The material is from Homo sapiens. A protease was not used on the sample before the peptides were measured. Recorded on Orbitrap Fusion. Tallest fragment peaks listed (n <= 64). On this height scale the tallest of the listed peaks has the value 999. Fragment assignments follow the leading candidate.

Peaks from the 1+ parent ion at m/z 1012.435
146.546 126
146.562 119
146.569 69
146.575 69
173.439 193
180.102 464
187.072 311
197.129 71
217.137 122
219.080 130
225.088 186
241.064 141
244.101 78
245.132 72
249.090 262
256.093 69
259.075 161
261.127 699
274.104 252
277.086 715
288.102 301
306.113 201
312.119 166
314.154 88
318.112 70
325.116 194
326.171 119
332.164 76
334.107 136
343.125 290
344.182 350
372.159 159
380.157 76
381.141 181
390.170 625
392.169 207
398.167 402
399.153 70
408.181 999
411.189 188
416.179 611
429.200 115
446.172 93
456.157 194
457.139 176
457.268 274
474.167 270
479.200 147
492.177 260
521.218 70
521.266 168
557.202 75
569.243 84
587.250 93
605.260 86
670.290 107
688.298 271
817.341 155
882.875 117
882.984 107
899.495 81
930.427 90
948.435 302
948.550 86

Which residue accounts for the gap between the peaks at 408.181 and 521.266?
They sit 113.085 apart, and that matches leucine or isoleucine (L/I) (residue mass 113.084).

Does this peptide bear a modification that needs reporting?
Yes (oxidation on M7).

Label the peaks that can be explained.
y3 +M(ox)EI: 408.181
y4 +I: 521.266
b2 +GE: 187.072
b3 +S: 274.104
b5 +SM: 492.177
b6 +I: 605.260
y3-CH4SO: 344.182
y3-H2O: 390.170
y4-CH4SO: 457.268
b4-H2O: 343.125
b5-H2O: 474.167
b6-H2O: 587.250
b7-CH4SO: 688.298
b8-CH4SO: 817.341
prec-CH4SO: 948.435
SSM-H2O internal: 288.102
SSM internal: 306.113
SMI-H2O internal: 314.154
SMI internal: 332.164
MIM(ox) internal: 392.169
SMIM(ox) internal: 479.200

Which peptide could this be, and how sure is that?
GESSMIM(ox)EI (confidence 0.99)